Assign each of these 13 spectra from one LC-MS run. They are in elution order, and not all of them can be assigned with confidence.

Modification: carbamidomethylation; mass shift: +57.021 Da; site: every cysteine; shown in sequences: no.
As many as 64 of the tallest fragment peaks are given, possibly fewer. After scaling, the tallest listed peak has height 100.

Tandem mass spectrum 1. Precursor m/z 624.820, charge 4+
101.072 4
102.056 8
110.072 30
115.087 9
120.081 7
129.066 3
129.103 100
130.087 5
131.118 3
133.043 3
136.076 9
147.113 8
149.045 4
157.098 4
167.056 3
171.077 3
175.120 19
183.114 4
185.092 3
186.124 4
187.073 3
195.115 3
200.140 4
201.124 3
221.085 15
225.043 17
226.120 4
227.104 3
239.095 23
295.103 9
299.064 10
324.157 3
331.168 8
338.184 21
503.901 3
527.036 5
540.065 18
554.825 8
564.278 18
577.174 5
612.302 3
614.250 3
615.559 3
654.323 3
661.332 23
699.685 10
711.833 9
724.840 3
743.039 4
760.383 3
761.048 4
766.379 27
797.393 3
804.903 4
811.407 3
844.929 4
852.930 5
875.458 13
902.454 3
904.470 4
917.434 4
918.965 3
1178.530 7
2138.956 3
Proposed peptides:
1) AKAEHRDKLGERDDTIPPEYR - 0.90
PTMs: none
Theoretical neutral mass: 2495.2517 Da
Share of listed intensity explained: 38%
Assigned peaks: 175.120 -> y(1), 338.184 -> y(2), 564.278 -> y(4), 661.332 -> y(5), 331.168 -> y(5)^2+, 875.458 -> y(7), 844.929 -> y(14)^2+, 902.454 -> y(15)^2+, 699.685 -> y(17)^3+, 766.379 -> y(19)^3+, 200.140 -> b(2), 811.407 -> b(14)^2+, 183.114 -> b(2)-NH3, 852.930 -> b(15)-H2O^2+, 324.157 -> int(PPE), 102.056 -> Imm-E, 110.072 -> Imm-H, 136.076 -> Imm-Y

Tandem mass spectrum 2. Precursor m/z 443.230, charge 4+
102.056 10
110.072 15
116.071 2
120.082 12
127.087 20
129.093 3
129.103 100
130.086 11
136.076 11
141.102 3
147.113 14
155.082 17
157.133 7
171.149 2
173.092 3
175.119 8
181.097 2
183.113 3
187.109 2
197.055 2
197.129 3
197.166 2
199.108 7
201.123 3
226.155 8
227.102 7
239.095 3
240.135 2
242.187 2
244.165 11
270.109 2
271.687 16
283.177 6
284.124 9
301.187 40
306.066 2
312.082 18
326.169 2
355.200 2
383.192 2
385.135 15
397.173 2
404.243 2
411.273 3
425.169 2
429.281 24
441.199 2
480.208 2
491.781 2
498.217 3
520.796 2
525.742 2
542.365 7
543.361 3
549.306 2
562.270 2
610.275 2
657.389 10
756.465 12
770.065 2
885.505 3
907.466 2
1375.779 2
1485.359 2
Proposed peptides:
1) (carb)-MEGDLKAPEVDIKGPK - 0.90
PTMs: carbamylation on the N-terminus
Theoretical neutral mass: 1768.9029 Da
Share of listed intensity explained: 56%
Assigned peaks: 147.113 -> y(1), 244.165 -> y(2), 301.187 -> y(3), 429.281 -> y(4), 542.365 -> y(5), 271.687 -> y(5)^2+, 657.389 -> y(6), 756.465 -> y(7), 885.505 -> y(8), 491.781 -> y(9)^2+, 129.103 -> y(1)-H2O, 130.086 -> y(1)-NH3, 226.155 -> y(2)-H2O, 283.177 -> y(3)-H2O, 411.273 -> y(4)-H2O, 326.169 -> int(PEV), 441.199 -> int(PEVD), 102.056 -> Imm-E

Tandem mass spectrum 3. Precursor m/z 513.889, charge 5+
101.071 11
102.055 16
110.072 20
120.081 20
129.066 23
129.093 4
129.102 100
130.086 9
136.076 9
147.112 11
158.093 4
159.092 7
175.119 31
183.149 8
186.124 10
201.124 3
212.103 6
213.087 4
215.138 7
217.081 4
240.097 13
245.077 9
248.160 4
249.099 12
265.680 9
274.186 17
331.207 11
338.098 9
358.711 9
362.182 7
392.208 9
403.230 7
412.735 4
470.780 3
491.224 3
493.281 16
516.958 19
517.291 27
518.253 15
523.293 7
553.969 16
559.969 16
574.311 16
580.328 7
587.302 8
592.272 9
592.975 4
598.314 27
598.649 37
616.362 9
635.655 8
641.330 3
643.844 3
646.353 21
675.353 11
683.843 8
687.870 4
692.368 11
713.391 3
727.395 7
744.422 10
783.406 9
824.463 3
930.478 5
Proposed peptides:
1) KLREEGKVIEPLKDFHKDEVR - 0.99
PTMs: none
Theoretical neutral mass: 2564.4075 Da
Share of listed intensity explained: 27%
Assigned peaks: 175.119 -> y(1), 274.186 -> y(2), 403.230 -> y(3), 518.253 -> y(4), 646.353 -> y(5), 783.406 -> y(6), 392.208 -> y(6)^2+, 930.478 -> y(7), 587.302 -> y(9)^2+, 643.844 -> y(10)^2+, 692.368 -> y(11)^2+, 713.391 -> b(6), 470.780 -> b(8)^2+, 158.093 -> y(1)-NH3, 824.463 -> b(7)-NH3, 412.735 -> b(7)-NH3^2+, 102.055 -> Imm-E, 110.072 -> Imm-H, 120.081 -> Imm-F

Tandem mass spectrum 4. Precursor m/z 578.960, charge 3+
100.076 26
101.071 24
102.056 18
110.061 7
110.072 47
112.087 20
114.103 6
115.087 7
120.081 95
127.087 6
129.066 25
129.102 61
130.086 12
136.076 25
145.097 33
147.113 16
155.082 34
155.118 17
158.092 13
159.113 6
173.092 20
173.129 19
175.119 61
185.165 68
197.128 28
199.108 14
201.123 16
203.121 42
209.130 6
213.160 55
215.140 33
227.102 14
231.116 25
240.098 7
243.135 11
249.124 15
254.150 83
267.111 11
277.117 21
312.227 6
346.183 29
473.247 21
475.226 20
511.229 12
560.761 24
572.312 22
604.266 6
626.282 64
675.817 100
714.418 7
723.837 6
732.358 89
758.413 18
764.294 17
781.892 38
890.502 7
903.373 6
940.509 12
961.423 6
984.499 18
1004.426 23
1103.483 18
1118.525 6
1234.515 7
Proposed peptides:
1) ATVIVMVTRCEEGNR - 0.99
PTMs: only the fixed ones
Theoretical neutral mass: 1733.8553 Da
Share of listed intensity explained: 59%
Assigned peaks: 175.119 -> y(1), 346.183 -> y(3), 475.226 -> y(4), 604.266 -> y(5), 764.294 -> y(6), 511.229 -> y(8)^2+, 560.761 -> y(9)^2+, 626.282 -> y(10)^2+, 675.817 -> y(11)^2+, 732.358 -> y(12)^2+, 781.892 -> y(13)^2+, 173.092 -> b(2), 714.418 -> b(7), 158.092 -> y(1)-NH3, 903.373 -> y(7)-NH3, 1004.426 -> y(8)-NH3, 1103.483 -> y(9)-NH3, 155.082 -> b(2)-H2O, 254.150 -> b(3)-H2O, 145.097 -> a(2), 173.129 -> int(TV-CO), 185.165 -> int(VI-CO), 201.123 -> int(TV), 203.121 -> int(VM-CO), 213.160 -> int(VI), 231.116 -> int(VM), 312.227 -> int(VIV), 102.056 -> Imm-E, 112.087 -> Imm-R-NH3

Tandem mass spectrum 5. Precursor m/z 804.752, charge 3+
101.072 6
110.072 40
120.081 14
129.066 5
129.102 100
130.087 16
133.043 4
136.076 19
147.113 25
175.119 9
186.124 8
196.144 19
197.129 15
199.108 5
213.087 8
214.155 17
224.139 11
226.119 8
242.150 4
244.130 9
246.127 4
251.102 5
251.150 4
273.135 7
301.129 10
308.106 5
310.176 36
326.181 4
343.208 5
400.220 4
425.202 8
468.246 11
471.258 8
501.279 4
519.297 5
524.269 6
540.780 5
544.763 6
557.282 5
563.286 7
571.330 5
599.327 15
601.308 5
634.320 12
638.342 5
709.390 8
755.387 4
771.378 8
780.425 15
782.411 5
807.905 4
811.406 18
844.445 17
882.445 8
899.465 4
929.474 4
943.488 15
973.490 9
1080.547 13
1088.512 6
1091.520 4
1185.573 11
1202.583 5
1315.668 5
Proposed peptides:
1) QLKDKADFCIIHYAGKVDYK - 0.99
PTMs: only the fixed ones
Theoretical neutral mass: 2411.2308 Da
Share of listed intensity explained: 67%
Assigned peaks: 147.113 -> y(1), 310.176 -> y(2), 425.202 -> y(3), 524.269 -> y(4), 709.390 -> y(6), 780.425 -> y(7), 943.488 -> y(8), 1080.547 -> y(9), 540.780 -> y(9)^2+, 242.150 -> b(2), 400.220 -> b(7)^2+, 129.102 -> y(1)-H2O, 130.087 -> y(1)-NH3, 224.139 -> b(2)-H2O, 468.246 -> b(4)-NH3, 782.411 -> b(7)-NH3, 929.474 -> b(8)-NH3, 1088.512 -> b(9)-H2O, 544.763 -> b(9)-H2O^2+, 1202.583 -> b(10)-NH3, 601.308 -> b(10)-H2O^2+, 1315.668 -> b(11)-NH3, 807.905 -> b(13)-H2O^2+, 101.072 -> a(1), 214.155 -> a(2), 129.066 -> int(AG), 186.124 -> int(GK), 244.130 -> int(KD), 251.150 -> int(IH), 273.135 -> int(HY-CO), 301.129 -> int(HY), 308.106 -> int(FC), 110.072 -> Imm-H, 120.081 -> Imm-F, 133.043 -> Imm-C(cam), 136.076 -> Imm-Y

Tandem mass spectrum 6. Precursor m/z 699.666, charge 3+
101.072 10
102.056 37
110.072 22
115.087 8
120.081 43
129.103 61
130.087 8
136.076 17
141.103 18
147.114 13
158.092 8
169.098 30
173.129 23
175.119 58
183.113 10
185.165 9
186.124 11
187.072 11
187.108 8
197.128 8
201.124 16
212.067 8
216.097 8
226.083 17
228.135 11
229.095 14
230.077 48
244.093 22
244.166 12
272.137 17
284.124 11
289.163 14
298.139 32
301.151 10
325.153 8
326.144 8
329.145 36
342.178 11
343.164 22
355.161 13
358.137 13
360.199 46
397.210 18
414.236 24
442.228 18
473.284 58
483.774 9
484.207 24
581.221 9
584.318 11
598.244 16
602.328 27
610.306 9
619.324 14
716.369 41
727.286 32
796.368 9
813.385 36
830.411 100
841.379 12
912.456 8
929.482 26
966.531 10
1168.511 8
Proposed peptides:
1) INN(deam)VPAEGENEVNNELANR - 0.80
2) IN(deam)NVPAEGENEVNNELANR - 0.10
3) INNVPAEGEN(deam)EVNNELANR - 0.05
Assigned peaks, assuming the first: 175.119 -> y(1), 289.163 -> y(2), 360.199 -> y(3), 473.284 -> y(4), 602.328 -> y(5), 716.369 -> y(6), 830.411 -> y(7), 929.482 -> y(8), 228.135 -> b(2), 343.164 -> b(3), 442.228 -> b(4), 1168.511 -> b(11), 158.092 -> y(1)-NH3, 272.137 -> y(2)-NH3, 584.318 -> y(5)-H2O, 813.385 -> y(7)-NH3, 912.456 -> y(8)-NH3, 325.153 -> b(3)-H2O, 414.236 -> a(4), 298.139 -> int(PAE), 329.145 -> int(NN(deam)V), 355.161 -> int(PAEG), 358.137 -> int(NNE), 397.210 -> int(VPAE), 484.207 -> int(PAEGE), 598.244 -> int(PAEGEN), 102.056 -> Imm-E

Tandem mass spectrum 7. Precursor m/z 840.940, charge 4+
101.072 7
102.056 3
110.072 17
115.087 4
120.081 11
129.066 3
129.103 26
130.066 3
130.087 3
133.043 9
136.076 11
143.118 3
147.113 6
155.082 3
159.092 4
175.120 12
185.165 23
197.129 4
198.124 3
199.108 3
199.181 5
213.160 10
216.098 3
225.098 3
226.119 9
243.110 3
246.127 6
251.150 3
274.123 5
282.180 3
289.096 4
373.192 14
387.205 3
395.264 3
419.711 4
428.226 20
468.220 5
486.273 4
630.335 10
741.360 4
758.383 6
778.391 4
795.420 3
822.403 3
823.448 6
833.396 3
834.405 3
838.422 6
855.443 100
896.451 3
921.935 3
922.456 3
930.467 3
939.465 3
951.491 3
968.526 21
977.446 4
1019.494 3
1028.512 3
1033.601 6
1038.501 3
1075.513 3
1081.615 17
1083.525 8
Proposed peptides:
1) VICILSHPIKNTNDANSCQIIIPQNQVNR picked at isotope +1 - 0.90
PTMs: only the fixed ones
Theoretical neutral mass: 3358.7238 Da
Share of listed intensity explained: 72%
Assigned peaks: 175.120 -> y(1), 630.335 -> y(5), 758.383 -> y(6), 855.443 -> y(7), 428.226 -> y(7)^2+, 968.526 -> y(8), 1081.615 -> y(9), 213.160 -> b(2), 373.192 -> b(3), 486.273 -> b(4), 823.448 -> b(7), 1033.601 -> b(9), 939.465 -> b(17)^2+, 1019.494 -> b(18)^2+, 1083.525 -> b(19)^2+, 741.360 -> y(6)-NH3, 838.422 -> y(7)-NH3, 419.711 -> y(7)-NH3^2+, 951.491 -> y(8)-NH3, 930.467 -> b(17)-H2O^2+, 185.165 -> a(2), 198.124 -> int(PQ-CO), 216.098 -> int(NT), 225.098 -> int(SH), 226.119 -> int(PQ), 243.110 -> int(QN), 246.127 -> int(IC-CO), 274.123 -> int(IC), 289.096 -> int(CQ), 387.205 -> int(ICI), 468.220 -> int(PQNQ), 101.072 -> Imm-Q, 110.072 -> Imm-H, 133.043 -> Imm-C(cam)

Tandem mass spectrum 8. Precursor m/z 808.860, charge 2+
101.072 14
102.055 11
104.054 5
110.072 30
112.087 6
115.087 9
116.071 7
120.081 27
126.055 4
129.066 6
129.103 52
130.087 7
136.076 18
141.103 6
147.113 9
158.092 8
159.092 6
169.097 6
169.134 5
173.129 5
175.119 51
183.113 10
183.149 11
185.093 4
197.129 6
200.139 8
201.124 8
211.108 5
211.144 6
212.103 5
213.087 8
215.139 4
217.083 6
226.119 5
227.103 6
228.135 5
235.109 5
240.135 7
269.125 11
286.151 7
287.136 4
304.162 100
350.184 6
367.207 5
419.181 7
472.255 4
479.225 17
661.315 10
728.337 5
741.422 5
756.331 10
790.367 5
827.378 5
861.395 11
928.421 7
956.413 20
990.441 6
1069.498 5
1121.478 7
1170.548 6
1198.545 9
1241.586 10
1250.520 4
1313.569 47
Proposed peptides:
1) (pyro)-QVREMEAELEDER - 0.90
PTMs: cyclisation to pyroglutamate on the N-terminus
Theoretical neutral mass: 1615.7148 Da
Share of listed intensity explained: 55%
Assigned peaks: 175.119 -> y(1), 304.162 -> y(2), 661.315 -> y(5), 790.367 -> y(6), 861.395 -> y(7), 990.441 -> y(8), 1121.478 -> y(9), 1250.520 -> y(10), 211.108 -> b(2), 367.207 -> b(3), 756.331 -> b(6), 827.378 -> b(7), 956.413 -> b(8), 1069.498 -> b(9), 1198.545 -> b(10), 1313.569 -> b(11), 158.092 -> y(1)-NH3, 286.151 -> y(2)-H2O, 287.136 -> y(2)-NH3, 350.184 -> b(3)-NH3, 479.225 -> b(4)-NH3, 183.113 -> a(2), 728.337 -> a(6), 928.421 -> a(8), 1170.548 -> a(10), 101.072 -> Imm-Q, 102.055 -> Imm-E, 104.054 -> Imm-M, 112.087 -> Imm-R-NH3

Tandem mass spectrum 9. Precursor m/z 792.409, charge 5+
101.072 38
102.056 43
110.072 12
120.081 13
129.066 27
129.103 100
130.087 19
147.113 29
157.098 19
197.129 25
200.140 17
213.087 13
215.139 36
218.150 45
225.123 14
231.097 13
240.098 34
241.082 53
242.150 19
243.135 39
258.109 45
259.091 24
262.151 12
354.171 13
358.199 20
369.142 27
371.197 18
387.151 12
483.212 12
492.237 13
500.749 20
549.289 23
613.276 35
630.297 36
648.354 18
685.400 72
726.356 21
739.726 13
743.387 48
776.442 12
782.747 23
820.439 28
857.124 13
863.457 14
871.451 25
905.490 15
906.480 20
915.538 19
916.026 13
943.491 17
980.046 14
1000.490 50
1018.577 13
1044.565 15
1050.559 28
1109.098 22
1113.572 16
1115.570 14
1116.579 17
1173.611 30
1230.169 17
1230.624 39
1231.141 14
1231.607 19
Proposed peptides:
1) KMQQNIQELEEQLEEEESARQKLQLEKVTTEAK - 0.99
PTMs: none
Theoretical neutral mass: 3957.0001 Da
Share of listed intensity explained: 76%
Assigned peaks: 147.113 -> y(1), 218.150 -> y(2), 549.289 -> y(5), 648.354 -> y(6), 776.442 -> y(7), 905.490 -> y(8), 1018.577 -> y(9), 915.538 -> y(16)^2+, 980.046 -> y(17)^2+, 1044.565 -> y(18)^2+, 1109.098 -> y(19)^2+, 739.726 -> y(19)^3+, 1173.611 -> y(20)^2+, 782.747 -> y(20)^3+, 1230.169 -> y(21)^2+, 820.439 -> y(21)^3+, 630.297 -> b(5), 743.387 -> b(6), 871.451 -> b(7), 1000.490 -> b(8), 500.749 -> b(8)^2+, 1113.572 -> b(9), 129.103 -> y(1)-H2O, 130.087 -> y(1)-NH3, 200.140 -> y(2)-H2O, 685.400 -> y(12)-H2O^2+, 613.276 -> b(5)-NH3, 726.356 -> b(6)-NH3, 492.237 -> b(8)-NH3^2+, 213.087 -> int(TE-H2O), 215.139 -> int(EL-CO), 225.123 -> int(EL-H2O), 231.097 -> int(TE), 240.098 -> int(QE-H2O), 241.082 -> int(EE-H2O), 242.150 -> int(IQ), 243.135 -> int(EL), 258.109 -> int(QE), 259.091 -> int(EE), 369.142 -> int(EEQ-H2O), 387.151 -> int(EEQ), 101.072 -> Imm-Q, 102.056 -> Imm-E

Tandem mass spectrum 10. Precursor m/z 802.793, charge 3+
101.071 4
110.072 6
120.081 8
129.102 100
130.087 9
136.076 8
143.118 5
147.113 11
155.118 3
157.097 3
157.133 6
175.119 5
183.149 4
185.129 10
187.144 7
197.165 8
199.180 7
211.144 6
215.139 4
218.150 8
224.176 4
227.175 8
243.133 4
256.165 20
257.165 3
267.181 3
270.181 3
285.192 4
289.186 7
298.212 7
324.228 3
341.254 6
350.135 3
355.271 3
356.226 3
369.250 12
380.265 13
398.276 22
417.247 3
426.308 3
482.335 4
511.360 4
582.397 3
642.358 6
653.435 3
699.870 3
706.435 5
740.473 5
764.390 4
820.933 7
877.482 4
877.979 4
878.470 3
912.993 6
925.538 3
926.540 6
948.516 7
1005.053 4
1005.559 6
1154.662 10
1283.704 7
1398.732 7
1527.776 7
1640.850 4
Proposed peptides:
1) GVKLLAALLEDEGGSGRPLLQAAK - 0.99
PTMs: none
Theoretical neutral mass: 2405.3642 Da
Share of listed intensity explained: 82%
Assigned peaks: 147.113 -> y(1), 218.150 -> y(2), 289.186 -> y(3), 417.247 -> y(4), 740.473 -> y(7), 1154.662 -> y(12), 1283.704 -> y(13), 642.358 -> y(13)^2+, 1398.732 -> y(14), 699.870 -> y(14)^2+, 1527.776 -> y(15), 764.390 -> y(15)^2+, 1640.850 -> y(16), 820.933 -> y(16)^2+, 877.482 -> y(17)^2+, 912.993 -> y(18)^2+, 948.516 -> y(19)^2+, 1005.053 -> y(20)^2+, 157.097 -> b(2), 285.192 -> b(3), 398.276 -> b(4), 511.360 -> b(5), 582.397 -> b(6), 653.435 -> b(7), 130.087 -> y(1)-NH3, 267.181 -> b(3)-H2O, 380.265 -> b(4)-H2O, 129.102 -> a(2), 157.133 -> int(LA-CO), 183.149 -> int(PL-CO), 185.129 -> int(LA), 199.180 -> int(LL-CO), 211.144 -> int(PL), 215.139 -> int(LE-CO), 227.175 -> int(LL), 243.133 -> int(LE), 256.165 -> int(LAA), 298.212 -> int(LLA), 324.228 -> int(PLL), 341.254 -> int(VKL), 355.271 -> int(KLL), 369.250 -> int(LLAA), 426.308 -> int(KLLA), 101.071 -> Imm-Q, 877.979 -> y(17)^2+ isotope, 1005.559 -> y(20)^2+ isotope

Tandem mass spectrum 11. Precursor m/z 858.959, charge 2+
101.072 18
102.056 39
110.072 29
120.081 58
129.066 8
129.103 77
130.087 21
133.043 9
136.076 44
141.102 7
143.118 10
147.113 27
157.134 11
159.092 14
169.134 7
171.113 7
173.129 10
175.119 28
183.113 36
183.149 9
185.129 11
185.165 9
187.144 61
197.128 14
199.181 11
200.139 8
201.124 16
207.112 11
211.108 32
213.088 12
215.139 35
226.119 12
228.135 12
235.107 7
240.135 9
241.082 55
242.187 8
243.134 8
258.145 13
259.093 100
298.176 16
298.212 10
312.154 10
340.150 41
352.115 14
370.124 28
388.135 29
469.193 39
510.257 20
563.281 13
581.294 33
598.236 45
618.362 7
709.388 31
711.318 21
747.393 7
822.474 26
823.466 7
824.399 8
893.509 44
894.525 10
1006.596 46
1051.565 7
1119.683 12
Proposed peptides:
1) (pyro)-QVEEEILALKASFEK - 0.99
PTMs: cyclisation to pyroglutamate on the N-terminus
Theoretical neutral mass: 1715.8982 Da
Share of listed intensity explained: 72%
Assigned peaks: 147.113 -> y(1), 510.257 -> y(4), 581.294 -> y(5), 709.388 -> y(6), 822.474 -> y(7), 893.509 -> y(8), 1006.596 -> y(9), 1119.683 -> y(10), 211.108 -> b(2), 340.150 -> b(3), 469.193 -> b(4), 598.236 -> b(5), 711.318 -> b(6), 824.399 -> b(7), 129.103 -> y(1)-H2O, 130.087 -> y(1)-NH3, 258.145 -> y(2)-H2O, 563.281 -> y(5)-H2O, 183.113 -> a(2), 312.154 -> a(3), 157.134 -> int(LA-CO), 185.129 -> int(LA), 200.139 -> int(KA), 207.112 -> int(SF-CO), 215.139 -> int(EI-CO), 235.107 -> int(SF), 241.082 -> int(EE-H2O), 242.187 -> int(LK), 243.134 -> int(EI), 259.093 -> int(EE), 298.212 -> int(ILA), 370.124 -> int(EEE-H2O), 388.135 -> int(EEE), 101.072 -> Imm-Q, 102.056 -> Imm-E, 120.081 -> Imm-F

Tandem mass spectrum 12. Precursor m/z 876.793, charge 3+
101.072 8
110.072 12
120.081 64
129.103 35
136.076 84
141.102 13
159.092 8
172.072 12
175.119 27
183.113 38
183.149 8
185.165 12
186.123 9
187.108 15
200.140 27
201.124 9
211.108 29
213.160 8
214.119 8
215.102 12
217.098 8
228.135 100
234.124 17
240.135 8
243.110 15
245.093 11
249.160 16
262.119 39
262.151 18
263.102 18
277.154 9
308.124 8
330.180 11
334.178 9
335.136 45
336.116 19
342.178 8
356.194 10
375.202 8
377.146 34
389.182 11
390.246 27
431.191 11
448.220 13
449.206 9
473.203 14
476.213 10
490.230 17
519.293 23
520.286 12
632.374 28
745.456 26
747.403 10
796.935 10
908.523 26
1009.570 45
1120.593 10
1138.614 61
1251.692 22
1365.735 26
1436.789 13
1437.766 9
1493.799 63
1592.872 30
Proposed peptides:
1) INFDVNGYIVGANIETYLLEKSR - 0.99
PTMs: none
Theoretical neutral mass: 2627.3595 Da
Share of listed intensity explained: 82%
Assigned peaks: 175.119 -> y(1), 262.151 -> y(2), 390.246 -> y(3), 519.293 -> y(4), 632.374 -> y(5), 745.456 -> y(6), 908.523 -> y(7), 1009.570 -> y(8), 1138.614 -> y(9), 1251.692 -> y(10), 1365.735 -> y(11), 1436.789 -> y(12), 1493.799 -> y(13), 747.403 -> y(13)^2+, 1592.872 -> y(14), 796.935 -> y(14)^2+, 228.135 -> b(2), 375.202 -> b(3), 490.230 -> b(4), 1120.593 -> y(9)-H2O, 211.108 -> b(2)-NH3, 473.203 -> b(4)-NH3, 200.140 -> a(2), 172.072 -> int(NG), 185.165 -> int(IV-CO), 186.123 -> int(VN-CO), 187.108 -> int(DV-CO), 213.160 -> int(IV), 214.119 -> int(VN), 215.102 -> int(DV), 234.124 -> int(NF-CO), 243.110 -> int(GAN), 249.160 -> int(YI-CO), 262.119 -> int(NF), 263.102 -> int(FD), 277.154 -> int(YI), 334.178 -> int(GYI), 335.136 -> int(NGY), 342.178 -> int(VGAN), 356.194 -> int(GANI), 377.146 -> int(NFD), 448.220 -> int(NGYI), 476.213 -> int(NFDV), 120.081 -> Imm-F, 136.076 -> Imm-Y

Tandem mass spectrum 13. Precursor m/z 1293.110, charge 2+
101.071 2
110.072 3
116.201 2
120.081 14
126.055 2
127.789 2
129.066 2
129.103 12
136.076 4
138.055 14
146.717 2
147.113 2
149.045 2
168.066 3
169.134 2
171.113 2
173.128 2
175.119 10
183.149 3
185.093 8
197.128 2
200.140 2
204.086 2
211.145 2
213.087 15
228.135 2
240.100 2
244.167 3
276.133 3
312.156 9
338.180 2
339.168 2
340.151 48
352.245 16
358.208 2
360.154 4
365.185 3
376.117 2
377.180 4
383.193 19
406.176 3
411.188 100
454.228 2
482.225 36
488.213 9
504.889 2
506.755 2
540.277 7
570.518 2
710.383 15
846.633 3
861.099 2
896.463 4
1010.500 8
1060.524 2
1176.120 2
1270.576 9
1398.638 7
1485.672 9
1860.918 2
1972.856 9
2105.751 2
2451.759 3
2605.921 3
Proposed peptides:
1) QDLAAIPDFQSGAMENWGLTTYR picked at isotope +1 - 0.85
PTMs: none
Theoretical neutral mass: 2583.2064 Da
Share of listed intensity explained: 69%
Assigned peaks: 175.119 -> y(1), 338.180 -> y(2), 540.277 -> y(4), 710.383 -> y(6), 896.463 -> y(7), 1010.500 -> y(8), 1270.576 -> y(10), 1398.638 -> y(12), 1485.672 -> y(13), 1972.856 -> y(17), 339.168 -> b(3)-H2O, 340.151 -> b(3)-NH3, 411.188 -> b(4)-NH3, 482.225 -> b(5)-NH3, 101.071 -> a(1), 129.066 -> int(GA), 171.113 -> int(GL), 183.149 -> int(IP-CO), 185.093 -> int(PD-CO), 211.145 -> int(IP), 213.087 -> int(PD), 276.133 -> int(FQ), 360.154 -> int(PDF), 488.213 -> int(PDFQ), 120.081 -> Imm-F, 136.076 -> Imm-Y

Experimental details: The sample is from Homo sapiens. Sample conditions: material: peripheral blood mononuclear cells; treatment: untreated control; extract: cytoplasmic proteins; method: LC-MS/MS, Q Exactive. The peptides come from proteins digested with trypsin. Spectra were acquired by HCD fragmentation.